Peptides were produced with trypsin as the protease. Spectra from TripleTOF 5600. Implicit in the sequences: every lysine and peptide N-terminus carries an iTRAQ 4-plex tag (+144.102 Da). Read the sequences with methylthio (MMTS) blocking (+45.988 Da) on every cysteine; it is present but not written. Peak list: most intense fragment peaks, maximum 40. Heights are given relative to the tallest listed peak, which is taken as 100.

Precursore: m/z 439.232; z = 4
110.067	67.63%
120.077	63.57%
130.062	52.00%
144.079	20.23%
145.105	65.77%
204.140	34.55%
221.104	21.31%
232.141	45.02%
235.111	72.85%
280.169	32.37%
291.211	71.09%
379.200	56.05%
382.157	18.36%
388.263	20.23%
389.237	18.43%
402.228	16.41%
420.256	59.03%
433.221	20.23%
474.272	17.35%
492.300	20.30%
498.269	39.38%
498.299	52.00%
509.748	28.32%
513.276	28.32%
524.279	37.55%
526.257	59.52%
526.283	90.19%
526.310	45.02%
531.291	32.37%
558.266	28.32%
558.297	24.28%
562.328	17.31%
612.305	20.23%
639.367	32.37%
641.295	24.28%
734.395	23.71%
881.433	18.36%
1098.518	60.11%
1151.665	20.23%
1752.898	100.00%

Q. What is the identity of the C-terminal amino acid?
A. Lysine, i.e. K.

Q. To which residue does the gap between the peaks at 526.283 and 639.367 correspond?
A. Observed 113.084, residue mass 113.084, matched to leucine or isoleucine (L/I).

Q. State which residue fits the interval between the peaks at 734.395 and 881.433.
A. The residue mass of methionine (M) with oxidation is 147.035, which matches the gap of 147.038.

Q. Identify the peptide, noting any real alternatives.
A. SFFIPHM(ox)WQEK
Estimated confidence: firm, 99%

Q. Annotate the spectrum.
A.
232.141 → b(1)
291.211 → y(1)
382.157 → internal-PHM(ox)
420.256 → y(2)
509.748 → y(6)^2
526.283 → b(3)
531.291 → y(3)-17
558.266 → y(7)^2
639.367 → b(4)
734.395 → y(4)
881.433 → y(5)
1098.518 → y(7)-17

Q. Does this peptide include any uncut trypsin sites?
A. None.